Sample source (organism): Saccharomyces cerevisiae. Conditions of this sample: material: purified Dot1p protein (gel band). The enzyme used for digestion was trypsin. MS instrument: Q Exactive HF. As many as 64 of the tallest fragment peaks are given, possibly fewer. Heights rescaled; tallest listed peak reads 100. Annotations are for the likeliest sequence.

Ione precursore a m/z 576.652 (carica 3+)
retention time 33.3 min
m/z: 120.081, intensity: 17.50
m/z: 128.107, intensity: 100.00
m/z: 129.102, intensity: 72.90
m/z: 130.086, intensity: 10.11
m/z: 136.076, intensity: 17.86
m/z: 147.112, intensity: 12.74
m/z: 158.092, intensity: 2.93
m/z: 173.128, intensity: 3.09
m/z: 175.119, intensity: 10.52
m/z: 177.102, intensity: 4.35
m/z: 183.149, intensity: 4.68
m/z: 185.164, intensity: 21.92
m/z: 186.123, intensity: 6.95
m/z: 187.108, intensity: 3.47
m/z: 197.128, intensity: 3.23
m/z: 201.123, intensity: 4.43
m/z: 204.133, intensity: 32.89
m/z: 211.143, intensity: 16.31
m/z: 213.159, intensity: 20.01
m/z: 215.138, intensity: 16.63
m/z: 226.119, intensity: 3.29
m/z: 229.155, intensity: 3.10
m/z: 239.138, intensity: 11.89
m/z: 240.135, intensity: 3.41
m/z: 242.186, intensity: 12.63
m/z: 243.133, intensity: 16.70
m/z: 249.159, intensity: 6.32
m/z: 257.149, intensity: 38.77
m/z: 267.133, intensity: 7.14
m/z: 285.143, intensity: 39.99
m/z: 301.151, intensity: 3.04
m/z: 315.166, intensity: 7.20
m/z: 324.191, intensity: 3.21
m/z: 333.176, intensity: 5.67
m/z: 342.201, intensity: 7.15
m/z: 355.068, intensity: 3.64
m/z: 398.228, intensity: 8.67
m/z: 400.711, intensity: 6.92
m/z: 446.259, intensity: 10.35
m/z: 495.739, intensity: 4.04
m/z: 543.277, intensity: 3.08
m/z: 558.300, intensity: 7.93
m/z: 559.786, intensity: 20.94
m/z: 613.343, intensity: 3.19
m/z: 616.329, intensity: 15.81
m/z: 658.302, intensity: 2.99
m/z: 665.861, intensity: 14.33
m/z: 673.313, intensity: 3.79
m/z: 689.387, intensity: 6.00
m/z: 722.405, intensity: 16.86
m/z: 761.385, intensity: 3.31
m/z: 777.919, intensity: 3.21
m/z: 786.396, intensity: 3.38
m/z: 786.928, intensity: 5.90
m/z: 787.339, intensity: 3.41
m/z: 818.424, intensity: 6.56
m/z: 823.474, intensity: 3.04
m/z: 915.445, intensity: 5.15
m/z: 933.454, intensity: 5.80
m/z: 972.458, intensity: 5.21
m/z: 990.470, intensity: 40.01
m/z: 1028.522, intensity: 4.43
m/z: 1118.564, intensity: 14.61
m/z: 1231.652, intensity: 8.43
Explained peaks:
* 147.112 = y1 +K
* 204.133 = y2 +G
* 333.176 = y3 +E
* 446.259 = y4 +L
* 689.387 = y6 +KD
* 818.424 = y7 +E
* 933.454 = y8 +D
* 990.470 = y9 +G
* 495.739 = y9++
* 1118.564 = y10 +K
* 559.786 = y10++
* 1231.652 = y11 +L
* 616.329 = y11++
* 665.861 = y12++ +V
* 722.405 = y13++ +I
* 786.928 = y14++ +E
* 285.143 = b2 +[Acetyl]-LE
* 398.228 = b3 +I
* 129.102 = y1-H2O
* 130.086 = y1-NH3
* 186.123 = y2-H2O
* 187.108 = y2-NH3
* 315.166 = y3-H2O
* 543.277 = y5-H2O
* 400.711 = y7-H2O++
* 915.445 = y8-H2O
* 972.458 = y9-H2O
* 777.919 = y14-H2O++
* 267.133 = b2-H2O
* 128.107 = a1
* 257.149 = a2
* 185.164 = int(IV-CO)
* 213.159 = int(IV)
* 215.138 = int(EI-CO)
* 242.186 = int(LK)
* 243.133 = int(EI)
* 301.151 = int(KGD)
* 324.191 = int(EIV-H2O)
* 342.201 = int(EIV)
Assignment: [Acetyl]-LEIVLKGDEKDLEGK - highly likely, 85%; else other - less likely, 15%
Intensity explained: 81%
Protein match: Elongation factor 2 (EFT1, P32324)
Species: Saccharomyces cerevisiae
Precursor neutral mass: 1726.934 Da
Order taken from the database: K10-D11